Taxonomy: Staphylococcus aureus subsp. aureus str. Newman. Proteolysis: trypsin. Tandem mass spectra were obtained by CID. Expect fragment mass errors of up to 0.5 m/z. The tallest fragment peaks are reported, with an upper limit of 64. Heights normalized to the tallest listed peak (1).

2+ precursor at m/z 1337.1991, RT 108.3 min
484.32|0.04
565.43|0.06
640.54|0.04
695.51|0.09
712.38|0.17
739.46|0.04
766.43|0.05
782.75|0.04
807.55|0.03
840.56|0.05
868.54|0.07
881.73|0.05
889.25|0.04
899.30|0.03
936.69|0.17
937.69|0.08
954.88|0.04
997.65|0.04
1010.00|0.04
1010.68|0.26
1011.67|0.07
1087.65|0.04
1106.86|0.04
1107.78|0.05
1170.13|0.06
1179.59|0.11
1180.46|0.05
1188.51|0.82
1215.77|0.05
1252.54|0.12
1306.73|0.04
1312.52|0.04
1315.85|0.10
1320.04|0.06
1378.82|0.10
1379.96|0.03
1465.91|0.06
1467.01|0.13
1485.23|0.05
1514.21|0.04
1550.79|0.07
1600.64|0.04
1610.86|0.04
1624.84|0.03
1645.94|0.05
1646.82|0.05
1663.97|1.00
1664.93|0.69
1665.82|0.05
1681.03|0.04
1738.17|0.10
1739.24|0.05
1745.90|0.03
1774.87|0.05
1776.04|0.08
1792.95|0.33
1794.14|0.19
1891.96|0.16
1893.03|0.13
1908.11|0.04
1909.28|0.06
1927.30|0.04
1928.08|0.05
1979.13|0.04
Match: (cam)-IKPGDTIVEPTSGNTGIGLAFVC(cam)AAK [moderate] / IK(cam)PGDTIVEPTSGNTGIGLAFVC(cam)AAK [very low]
The fragments leave the site open.
Measured neutral mass: 2672.384 Da
Assignments, assuming the first: 695.51: y6; 766.43: y7; 936.69: y9; 1106.86: y11; 1378.82: y14; 1465.91: y15; 1663.97: y17; 1792.95: y18; 1891.96: y19; 1188.51: y24^2+; 1252.54: y25^2+; 782.75: b7; 881.73: b8; 1010.68: b9; 1107.78: b10; 1467.01: b14; 1624.84: b16; 1738.17: b17; 1908.11: b19; 1979.13: b20; 1645.94: y17-H2O; 1774.87: y18-H2O; 1776.04: y18-NH3; 1550.79: b15-NH3; 937.69: y9 iso1; 1011.67: b9 iso1; 1379.96: y14 iso1; 1646.82: y17-H2O iso1; 1664.93: y17 iso1; 1739.24: b17 iso1; 1794.14: y18 iso1; 1893.03: y19 iso1